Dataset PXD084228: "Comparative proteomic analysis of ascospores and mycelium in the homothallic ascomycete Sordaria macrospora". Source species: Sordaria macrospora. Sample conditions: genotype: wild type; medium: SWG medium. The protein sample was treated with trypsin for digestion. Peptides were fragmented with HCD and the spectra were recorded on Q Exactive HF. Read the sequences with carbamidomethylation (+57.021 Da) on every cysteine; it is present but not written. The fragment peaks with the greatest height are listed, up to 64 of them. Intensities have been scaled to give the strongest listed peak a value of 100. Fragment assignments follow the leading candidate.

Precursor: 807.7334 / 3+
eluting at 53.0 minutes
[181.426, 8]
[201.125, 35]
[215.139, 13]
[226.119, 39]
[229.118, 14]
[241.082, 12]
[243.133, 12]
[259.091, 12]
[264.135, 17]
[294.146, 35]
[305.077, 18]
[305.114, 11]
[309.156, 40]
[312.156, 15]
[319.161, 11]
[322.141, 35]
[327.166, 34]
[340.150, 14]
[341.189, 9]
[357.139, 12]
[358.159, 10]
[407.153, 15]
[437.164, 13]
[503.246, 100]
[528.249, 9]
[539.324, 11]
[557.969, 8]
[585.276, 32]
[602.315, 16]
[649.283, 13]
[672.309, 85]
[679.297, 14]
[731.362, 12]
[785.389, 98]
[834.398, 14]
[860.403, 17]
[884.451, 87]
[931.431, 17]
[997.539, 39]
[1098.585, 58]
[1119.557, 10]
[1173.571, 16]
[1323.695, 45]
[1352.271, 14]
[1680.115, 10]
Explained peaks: 319.161 = y3+ | 503.246 = y5+ | 602.315 = y6+ | 731.362 = y7+ | 860.403 = y8+ | 931.431 = y9+ | 1173.571 = y11+ | 834.398 = b7+ | 1119.557 = b10+ | 785.389 = y15-H2O++ | 327.166 = b6-H2O++ | 340.150 = internal VEE-H2O | 357.139 = internal PSGD | 358.159 = internal VEE
ID: KEEIGNYVSVEELAEEVPSGDK - 90%
Modifications: none; Precursor mass error: +7.8 ppm; Protein match: proteasome endopeptidase complex (SMACR_04903, A0A8S8ZRG3); Protein's organism: Sordaria macrospora; Order not fixed by the main ion series: K1-Y7, V8-V10, E12-L13, P18-S19, G20-K22